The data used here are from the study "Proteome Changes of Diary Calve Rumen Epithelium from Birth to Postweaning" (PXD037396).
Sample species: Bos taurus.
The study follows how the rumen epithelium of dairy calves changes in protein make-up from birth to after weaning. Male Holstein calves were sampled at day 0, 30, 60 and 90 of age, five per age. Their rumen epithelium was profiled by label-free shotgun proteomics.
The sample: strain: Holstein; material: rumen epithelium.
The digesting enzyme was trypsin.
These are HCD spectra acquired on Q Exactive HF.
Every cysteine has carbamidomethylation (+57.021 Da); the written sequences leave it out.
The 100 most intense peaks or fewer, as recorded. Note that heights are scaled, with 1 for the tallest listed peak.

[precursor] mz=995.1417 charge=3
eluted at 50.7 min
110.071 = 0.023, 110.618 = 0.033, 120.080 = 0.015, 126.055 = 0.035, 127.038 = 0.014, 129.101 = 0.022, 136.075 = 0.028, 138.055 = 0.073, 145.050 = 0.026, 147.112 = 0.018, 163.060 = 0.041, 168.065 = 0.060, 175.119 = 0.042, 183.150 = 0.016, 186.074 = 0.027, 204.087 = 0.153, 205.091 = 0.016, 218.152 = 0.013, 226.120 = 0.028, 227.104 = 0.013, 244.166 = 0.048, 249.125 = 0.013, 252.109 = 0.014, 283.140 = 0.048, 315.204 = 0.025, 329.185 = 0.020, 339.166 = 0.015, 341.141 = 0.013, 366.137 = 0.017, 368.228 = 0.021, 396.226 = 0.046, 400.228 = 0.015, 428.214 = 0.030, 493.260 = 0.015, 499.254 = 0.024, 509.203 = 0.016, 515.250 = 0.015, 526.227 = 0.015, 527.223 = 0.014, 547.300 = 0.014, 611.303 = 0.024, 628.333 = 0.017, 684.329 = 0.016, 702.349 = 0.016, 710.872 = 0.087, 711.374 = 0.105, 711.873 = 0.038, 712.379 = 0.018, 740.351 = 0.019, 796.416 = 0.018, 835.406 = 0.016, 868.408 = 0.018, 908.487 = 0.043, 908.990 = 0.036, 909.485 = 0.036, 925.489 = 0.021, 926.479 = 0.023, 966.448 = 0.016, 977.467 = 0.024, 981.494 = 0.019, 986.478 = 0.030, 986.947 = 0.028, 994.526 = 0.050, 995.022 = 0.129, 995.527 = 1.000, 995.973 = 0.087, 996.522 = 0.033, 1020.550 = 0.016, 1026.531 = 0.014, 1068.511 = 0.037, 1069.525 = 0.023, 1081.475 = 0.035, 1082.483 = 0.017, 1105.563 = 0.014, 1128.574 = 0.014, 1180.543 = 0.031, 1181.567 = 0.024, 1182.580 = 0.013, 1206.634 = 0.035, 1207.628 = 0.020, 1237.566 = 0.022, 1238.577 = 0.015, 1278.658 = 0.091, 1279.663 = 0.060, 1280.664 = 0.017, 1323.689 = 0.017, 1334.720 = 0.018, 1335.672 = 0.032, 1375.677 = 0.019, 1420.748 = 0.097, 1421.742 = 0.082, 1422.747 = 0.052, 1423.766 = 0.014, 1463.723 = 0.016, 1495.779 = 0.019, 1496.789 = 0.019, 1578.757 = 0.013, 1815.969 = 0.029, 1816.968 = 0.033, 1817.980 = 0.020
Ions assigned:
120.080	imm F
129.101	y1-H2O
136.075	imm Y
147.112	y1
218.152	y2
329.185	y3-H2O
611.303	y5
740.351	y6
835.406	b7
868.408	y7
966.448	b8
981.494	y8
1081.475	b9
1082.483	b9 13C
1180.543	b10
1237.566	b11
1238.577	b11 13C
1278.658	y11
1279.663	y11 13C
1280.664	y11 13C2
Interpretation: KLEEMGFMDVGPENQPLSLQETYEAK
How sure: near certain
Modified residues: none
Intensity explained: 13%
Bond coverage: 12 of 25
Residues whose order the peaks leave open: K1-F7, P12-Q15, P16-S18, T22-E24